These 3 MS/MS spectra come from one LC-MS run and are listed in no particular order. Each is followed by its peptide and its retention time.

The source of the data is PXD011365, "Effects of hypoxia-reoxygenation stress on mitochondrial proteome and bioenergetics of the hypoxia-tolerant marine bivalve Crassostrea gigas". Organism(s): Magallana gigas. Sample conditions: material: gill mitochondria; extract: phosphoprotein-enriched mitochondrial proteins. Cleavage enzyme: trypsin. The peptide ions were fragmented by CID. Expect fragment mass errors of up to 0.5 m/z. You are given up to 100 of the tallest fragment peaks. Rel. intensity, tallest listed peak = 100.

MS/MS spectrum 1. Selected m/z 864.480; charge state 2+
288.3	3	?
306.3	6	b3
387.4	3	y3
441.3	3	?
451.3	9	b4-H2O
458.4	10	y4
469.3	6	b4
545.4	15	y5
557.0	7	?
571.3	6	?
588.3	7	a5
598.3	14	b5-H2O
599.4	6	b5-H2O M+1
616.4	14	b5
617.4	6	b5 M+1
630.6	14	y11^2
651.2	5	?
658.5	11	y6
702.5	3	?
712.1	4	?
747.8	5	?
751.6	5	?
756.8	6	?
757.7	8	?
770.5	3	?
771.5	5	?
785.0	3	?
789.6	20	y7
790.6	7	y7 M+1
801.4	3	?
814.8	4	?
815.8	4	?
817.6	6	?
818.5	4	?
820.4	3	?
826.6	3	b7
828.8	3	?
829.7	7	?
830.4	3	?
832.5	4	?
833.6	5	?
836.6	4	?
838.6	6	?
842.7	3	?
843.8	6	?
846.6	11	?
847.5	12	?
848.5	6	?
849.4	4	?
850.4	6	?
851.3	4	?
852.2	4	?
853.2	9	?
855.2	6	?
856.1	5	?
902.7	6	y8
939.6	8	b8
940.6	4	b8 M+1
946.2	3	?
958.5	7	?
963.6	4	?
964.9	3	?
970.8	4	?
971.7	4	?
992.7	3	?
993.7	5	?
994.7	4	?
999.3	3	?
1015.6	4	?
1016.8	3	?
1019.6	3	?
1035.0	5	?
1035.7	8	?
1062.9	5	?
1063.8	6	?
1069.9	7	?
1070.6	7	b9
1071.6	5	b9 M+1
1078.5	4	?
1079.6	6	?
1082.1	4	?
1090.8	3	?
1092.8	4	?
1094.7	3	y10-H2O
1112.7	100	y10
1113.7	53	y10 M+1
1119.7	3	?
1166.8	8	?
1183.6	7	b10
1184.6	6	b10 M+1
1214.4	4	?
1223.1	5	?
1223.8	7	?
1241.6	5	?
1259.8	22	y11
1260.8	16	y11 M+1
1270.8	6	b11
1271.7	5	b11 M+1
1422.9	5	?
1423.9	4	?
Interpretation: SFAYFPLLMLSAVIR (prob. 99%)
RT: 160.0 min

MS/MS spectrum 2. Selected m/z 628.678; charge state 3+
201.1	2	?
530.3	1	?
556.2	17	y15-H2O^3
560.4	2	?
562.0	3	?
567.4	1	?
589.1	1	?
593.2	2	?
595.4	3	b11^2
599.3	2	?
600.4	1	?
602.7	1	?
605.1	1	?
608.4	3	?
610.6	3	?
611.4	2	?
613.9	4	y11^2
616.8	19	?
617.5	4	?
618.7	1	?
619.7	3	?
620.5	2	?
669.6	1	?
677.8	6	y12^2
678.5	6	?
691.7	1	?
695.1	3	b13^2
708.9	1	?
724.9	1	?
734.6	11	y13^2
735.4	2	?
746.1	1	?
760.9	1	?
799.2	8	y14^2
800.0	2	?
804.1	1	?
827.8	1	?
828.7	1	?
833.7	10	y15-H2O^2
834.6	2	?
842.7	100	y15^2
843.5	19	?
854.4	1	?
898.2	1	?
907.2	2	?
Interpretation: AESELQALYALQAVIHK (prob. 85%); else anything else (prob. 15%)
RT: 152.2 min

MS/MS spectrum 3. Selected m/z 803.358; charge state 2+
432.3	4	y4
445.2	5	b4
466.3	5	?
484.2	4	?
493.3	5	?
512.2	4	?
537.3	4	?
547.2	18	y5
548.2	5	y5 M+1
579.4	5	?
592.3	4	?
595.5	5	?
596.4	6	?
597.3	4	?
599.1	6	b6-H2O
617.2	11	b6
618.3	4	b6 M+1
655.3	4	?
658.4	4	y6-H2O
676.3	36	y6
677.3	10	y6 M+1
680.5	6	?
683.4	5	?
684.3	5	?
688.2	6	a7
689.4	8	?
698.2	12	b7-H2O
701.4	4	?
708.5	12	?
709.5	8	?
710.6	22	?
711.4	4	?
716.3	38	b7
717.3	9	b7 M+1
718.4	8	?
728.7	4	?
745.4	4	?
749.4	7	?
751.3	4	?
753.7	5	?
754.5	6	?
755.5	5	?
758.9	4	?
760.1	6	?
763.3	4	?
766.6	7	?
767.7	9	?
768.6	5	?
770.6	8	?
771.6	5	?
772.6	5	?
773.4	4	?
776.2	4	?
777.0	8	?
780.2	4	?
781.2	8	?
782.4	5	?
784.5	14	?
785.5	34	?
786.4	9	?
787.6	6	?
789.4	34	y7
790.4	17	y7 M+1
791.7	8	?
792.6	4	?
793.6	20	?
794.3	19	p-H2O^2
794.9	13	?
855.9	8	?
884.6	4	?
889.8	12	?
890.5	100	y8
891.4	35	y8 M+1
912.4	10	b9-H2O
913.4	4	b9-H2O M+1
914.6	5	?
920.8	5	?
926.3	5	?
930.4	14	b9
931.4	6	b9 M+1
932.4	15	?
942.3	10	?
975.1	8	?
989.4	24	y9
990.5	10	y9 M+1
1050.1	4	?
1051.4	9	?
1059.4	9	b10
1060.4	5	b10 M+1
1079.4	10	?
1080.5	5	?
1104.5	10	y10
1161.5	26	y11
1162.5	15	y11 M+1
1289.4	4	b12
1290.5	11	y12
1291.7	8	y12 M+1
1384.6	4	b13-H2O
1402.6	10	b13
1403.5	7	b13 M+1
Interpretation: ADEEGDVTLEDDIGK (prob. 99%)
RT: 79.3 min